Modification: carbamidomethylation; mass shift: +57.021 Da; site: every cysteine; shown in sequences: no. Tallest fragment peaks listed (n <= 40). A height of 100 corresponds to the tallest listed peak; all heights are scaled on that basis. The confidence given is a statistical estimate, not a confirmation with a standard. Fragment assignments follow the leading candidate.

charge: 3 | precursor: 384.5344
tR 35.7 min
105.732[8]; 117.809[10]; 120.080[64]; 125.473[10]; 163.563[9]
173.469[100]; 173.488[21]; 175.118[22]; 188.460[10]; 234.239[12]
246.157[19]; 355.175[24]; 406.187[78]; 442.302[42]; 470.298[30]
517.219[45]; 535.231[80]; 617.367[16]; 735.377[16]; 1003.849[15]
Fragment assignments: imm(F) = 120.080; y(1) = 175.118; y(2) = 246.157; y(3) = 406.187; a(4) = 442.302; b(4) = 470.298; y(4)-H2O = 517.219; y(4) = 535.231; b(5) = 617.367
ID: KLDLFECAR
P(correct): 99%
Alternative assignments: nothing close
Chemical formula: C50H82N14O15S
Precursor error: +0.8 ppm
Explained intensity: 63%
Observed mass: 1150.581 Da
Residues whose order the peaks leave open: K1-L4

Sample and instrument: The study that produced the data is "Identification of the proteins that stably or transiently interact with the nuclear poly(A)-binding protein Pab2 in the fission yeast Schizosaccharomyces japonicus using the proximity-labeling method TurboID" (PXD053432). Sample from Schizosaccharomyces japonicus. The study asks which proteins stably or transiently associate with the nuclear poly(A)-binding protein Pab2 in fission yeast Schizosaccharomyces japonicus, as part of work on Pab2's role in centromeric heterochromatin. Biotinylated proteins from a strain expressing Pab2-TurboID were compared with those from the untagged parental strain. Sample details: material: vegetative cells; genotype: Pab2-TurboID fusion; treatment: bait: Pab2-TurboID proximity labeling; extract: streptavidin enrichment of biotinylated proteins. The sample was digested using trypsin. Mass spectrometer: Orbitrap Fusion. Fragmentation method: HCD.